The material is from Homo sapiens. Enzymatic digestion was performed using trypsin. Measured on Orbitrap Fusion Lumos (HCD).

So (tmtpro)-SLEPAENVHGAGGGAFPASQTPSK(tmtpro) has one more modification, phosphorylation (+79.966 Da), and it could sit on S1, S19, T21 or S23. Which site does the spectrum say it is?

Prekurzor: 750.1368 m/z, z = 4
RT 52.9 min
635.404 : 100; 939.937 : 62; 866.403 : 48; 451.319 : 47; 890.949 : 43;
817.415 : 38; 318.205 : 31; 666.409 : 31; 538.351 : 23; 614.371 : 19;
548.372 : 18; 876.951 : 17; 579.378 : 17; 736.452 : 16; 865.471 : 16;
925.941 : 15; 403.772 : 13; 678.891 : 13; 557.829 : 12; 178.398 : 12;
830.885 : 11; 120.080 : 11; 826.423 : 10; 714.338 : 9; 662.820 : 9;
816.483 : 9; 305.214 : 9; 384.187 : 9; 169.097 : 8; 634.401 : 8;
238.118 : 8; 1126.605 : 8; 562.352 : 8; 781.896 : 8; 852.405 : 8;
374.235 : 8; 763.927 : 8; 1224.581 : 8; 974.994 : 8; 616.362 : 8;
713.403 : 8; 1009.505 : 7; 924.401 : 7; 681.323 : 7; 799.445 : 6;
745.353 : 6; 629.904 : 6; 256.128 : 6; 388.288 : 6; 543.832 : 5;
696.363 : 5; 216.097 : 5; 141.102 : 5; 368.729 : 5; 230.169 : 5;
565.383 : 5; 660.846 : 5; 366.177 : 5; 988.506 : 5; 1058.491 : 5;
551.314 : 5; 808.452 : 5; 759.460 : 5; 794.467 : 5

Fits S1, not S19: b14++ at 830.885, b15++ at 866.403 and b16++ at 939.937. The evidence from y4 at 736.452, b15++ at 866.403 and b16++ at 939.937 fits S1 and not T21. y3 at 635.404, b15++ at 866.403 and b16++ at 939.937 can be matched with the modification on S1, but not with it on S23. The answer is S1, corresponding to (tmtpro)-S(ph)LEPAENVHGAGGGAFPASQTPSK(tmtpro).

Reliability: strong
Marked peaks:
451.319: y1
538.351: y2
635.404: y3
318.205: y3++
736.452: y4
368.729: y4++
714.338: b3
1224.581: b8
681.323: b9++
745.353: b11++
830.885: b14++
866.403: b15++
939.937: b16++
551.314: y8-H2O++
616.362: b3-H3PO4
1126.605: b8-H3PO4
660.846: b10-H3PO4++
696.363: b11-H3PO4++
781.896: b14-H3PO4++
817.415: b15-H3PO4++
890.949: b16-H3PO4++
974.994: b18-H3PO4++
1058.491: b19-H2O++
141.102: internal PA-CO
169.097: internal PA
216.097: internal SQ
238.118: internal PAS-H2O
256.128: internal PAS
384.187: internal PASQ
120.080: immonium F
305.214: intact tag